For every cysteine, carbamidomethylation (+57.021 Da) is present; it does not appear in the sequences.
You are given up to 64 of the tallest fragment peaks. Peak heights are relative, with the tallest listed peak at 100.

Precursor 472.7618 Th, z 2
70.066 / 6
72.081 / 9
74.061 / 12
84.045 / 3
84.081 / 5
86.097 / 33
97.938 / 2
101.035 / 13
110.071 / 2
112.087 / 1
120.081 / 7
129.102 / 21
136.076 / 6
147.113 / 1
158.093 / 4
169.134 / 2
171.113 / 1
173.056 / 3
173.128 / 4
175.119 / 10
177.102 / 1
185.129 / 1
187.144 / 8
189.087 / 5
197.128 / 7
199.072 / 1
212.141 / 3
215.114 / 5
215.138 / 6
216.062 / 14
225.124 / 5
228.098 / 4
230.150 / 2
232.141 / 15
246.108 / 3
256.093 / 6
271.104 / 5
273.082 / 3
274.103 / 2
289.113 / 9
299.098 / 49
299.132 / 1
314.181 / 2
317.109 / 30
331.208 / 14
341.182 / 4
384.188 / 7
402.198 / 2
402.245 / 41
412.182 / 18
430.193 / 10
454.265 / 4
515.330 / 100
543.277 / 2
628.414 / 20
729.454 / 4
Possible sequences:
- [Carbamyl]-GDTILAVGR	fairly confident
PTMs: carbamylation on the N-terminus
Theoretical neutral mass: 943.5087 Da
Bond coverage: 8 of 8
Precursor neutral mass: 943.509 Da
Interpreted peaks:
- 72.081: immonium V
- 74.061: immonium T
- 86.097: immonium L/I
- 101.035: b1
- 112.087: immonium R-NH3
- 158.093: y1-NH3
- 171.113: int AV
- 175.119: y1
- 185.129: int LA
- 187.144: int TI-CO
- 197.128: int TI-H2O
- 215.114: y2-NH3
- 215.138: int TI
- 216.062: b2
- 232.141: y2
- 289.113: a3
- 299.098: b3-H2O
- 314.181: y3-NH3
- 317.109: b3
- 331.208: y3
- 402.198: a4
- 402.245: y4
- 412.182: b4-H2O
- 430.193: b4
- 515.330: y5
- 543.277: b5
- 628.414: y6
- 729.454: y7

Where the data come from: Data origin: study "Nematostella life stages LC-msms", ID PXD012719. The sample material stems from Nematostella vectensis. The enzyme used for digestion was trypsin. Source instrument: Q Exactive. The peak lists were processed by MaxQuant, which moves fragments of known charge to their 1+ m/z.